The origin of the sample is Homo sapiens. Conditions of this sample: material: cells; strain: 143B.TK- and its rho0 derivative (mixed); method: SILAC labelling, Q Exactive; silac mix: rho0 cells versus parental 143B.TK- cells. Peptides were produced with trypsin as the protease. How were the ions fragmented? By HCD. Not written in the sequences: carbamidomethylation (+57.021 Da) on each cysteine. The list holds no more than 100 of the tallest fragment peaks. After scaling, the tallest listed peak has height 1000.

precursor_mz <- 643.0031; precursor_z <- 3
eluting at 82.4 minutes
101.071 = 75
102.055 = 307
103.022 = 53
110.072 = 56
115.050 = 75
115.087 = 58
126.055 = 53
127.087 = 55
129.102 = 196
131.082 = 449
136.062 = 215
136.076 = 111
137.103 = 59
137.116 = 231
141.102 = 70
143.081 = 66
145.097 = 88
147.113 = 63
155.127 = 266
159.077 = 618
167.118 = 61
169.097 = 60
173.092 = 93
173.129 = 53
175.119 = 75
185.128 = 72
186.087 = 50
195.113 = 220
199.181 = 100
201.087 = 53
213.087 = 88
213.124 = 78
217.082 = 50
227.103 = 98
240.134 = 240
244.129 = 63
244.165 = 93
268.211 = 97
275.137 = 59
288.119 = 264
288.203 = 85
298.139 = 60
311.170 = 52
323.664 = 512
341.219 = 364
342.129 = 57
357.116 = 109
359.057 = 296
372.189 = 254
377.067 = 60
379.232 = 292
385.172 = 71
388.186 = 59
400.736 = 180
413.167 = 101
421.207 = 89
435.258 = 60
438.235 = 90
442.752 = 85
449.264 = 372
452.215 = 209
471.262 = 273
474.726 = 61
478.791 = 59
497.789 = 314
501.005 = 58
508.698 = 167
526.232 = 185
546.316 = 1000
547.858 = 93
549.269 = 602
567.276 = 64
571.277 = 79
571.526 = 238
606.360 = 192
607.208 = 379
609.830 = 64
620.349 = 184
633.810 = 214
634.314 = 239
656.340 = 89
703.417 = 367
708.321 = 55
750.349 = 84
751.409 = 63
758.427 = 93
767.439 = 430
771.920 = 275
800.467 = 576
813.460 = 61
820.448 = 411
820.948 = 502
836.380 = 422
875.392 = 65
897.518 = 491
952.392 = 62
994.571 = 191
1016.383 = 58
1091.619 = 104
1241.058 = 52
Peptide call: SAEPPPEQPPPPPPPAPPK (99%)
Mods: none
Elemental formula: C90H135N21O26
Share of listed intensity explained: 51%
Backbone bonds with an ion: 13 of 18
Precursor neutral mass: 1925.987 Da
Fragment matches: imm(Q) (101.071), imm(E) (102.055), y1-H2O (129.102), a2 (131.082), y1 (147.113), b2 (159.077), y2 (244.165), b3 (288.119), int. AEP (298.139), y3 (341.219), b4 (385.172), y8++ (400.736), int. EPPP (421.207), y9++ (449.264), int. PPEQ (452.215), y10++ (497.789), y11++ (546.316), int. PPPEQ (549.269), y6 (606.360), y7 (703.417), b7 (708.321), y15++ (771.920), y8 (800.467), y16++ (820.448), y16++ isotope (820.948), b8 (836.380), y9 (897.518), y10 (994.571), y11 (1091.619)